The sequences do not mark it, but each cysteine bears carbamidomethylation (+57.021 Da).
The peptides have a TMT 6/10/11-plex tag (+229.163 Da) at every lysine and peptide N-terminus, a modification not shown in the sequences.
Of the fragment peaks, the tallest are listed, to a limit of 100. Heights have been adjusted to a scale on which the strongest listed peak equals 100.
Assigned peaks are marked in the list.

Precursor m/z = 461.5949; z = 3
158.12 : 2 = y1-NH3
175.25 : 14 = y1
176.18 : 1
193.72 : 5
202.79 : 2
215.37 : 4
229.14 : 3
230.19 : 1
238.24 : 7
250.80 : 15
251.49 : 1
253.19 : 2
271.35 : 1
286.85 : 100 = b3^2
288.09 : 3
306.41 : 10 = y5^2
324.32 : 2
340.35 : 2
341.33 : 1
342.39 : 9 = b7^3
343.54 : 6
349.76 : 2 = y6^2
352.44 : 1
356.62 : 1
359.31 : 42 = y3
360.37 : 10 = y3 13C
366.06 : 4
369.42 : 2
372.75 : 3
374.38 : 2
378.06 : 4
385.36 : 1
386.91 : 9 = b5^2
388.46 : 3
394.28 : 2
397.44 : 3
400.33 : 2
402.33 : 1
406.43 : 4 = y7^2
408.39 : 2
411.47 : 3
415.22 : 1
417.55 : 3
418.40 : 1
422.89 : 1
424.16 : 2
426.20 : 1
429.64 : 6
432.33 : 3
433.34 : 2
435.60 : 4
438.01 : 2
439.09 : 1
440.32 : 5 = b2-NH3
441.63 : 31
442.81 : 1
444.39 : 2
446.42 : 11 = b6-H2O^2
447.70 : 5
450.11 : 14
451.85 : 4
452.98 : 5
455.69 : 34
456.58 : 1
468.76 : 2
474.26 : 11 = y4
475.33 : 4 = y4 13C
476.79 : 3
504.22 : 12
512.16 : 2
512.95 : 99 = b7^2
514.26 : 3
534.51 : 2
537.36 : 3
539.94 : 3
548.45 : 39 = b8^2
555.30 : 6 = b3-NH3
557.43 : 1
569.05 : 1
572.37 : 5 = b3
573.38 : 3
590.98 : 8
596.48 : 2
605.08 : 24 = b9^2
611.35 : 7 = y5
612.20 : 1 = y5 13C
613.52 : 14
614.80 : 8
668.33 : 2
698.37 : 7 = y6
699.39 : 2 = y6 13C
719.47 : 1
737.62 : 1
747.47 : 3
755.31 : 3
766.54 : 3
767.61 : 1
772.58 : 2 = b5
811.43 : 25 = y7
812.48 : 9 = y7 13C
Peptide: RADLSHDAIR
Est. probability: 0.99
Monoisotopic mass: 1381.7629 Da
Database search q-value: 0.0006
Protein match: Ribosomal protein L28 (PAPYR_7201, A0ABQ8UG46)
Residues: 104-113
Organism: Paratrimastix pyriformis
Specificity: one end was not made by the enzyme
Stretches of unproven order: R1-D3

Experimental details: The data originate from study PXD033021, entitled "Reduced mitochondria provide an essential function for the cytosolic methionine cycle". The sample comes from Paratrimastix pyriformis. Peptides were generated by digestion with trypsin. Precursors were fragmented using CID; instrument: Orbitrap Fusion. Fragments were measured at unit resolution, so match them within 0.5 m/z.